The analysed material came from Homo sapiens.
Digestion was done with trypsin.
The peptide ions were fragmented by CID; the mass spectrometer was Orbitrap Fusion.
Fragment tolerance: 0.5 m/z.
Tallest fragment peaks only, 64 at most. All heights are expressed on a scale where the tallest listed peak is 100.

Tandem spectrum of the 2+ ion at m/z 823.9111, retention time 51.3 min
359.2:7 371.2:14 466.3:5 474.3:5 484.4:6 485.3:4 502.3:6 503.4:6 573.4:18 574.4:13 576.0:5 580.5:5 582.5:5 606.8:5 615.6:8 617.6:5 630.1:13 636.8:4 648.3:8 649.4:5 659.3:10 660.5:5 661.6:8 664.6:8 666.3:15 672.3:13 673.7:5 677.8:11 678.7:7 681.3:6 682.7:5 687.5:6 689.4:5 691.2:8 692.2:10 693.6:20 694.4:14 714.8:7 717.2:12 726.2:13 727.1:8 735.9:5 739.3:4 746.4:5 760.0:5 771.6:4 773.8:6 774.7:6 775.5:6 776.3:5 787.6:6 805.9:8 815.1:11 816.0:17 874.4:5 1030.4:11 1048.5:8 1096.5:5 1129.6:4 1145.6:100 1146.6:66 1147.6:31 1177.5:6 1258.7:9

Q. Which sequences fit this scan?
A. LSSTLPSSVC(+57.02)QQPSR (99%)

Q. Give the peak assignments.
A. 359.2 is y3+, 371.2 is b4-H2O+, 474.3 is a5+, 484.4 is b5-H2O+, 502.3 is b5+, 573.4 is y10++, 630.1 is y11++, 815.1 is precursor-H2O++, 874.4 is y7+, 1030.4 is y9-H2O+, 1048.5 is y9+, 1145.6 is y10+, 1146.6 is y10+ M+1, 1258.7 is y11+

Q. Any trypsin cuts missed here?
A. Zero missed sites.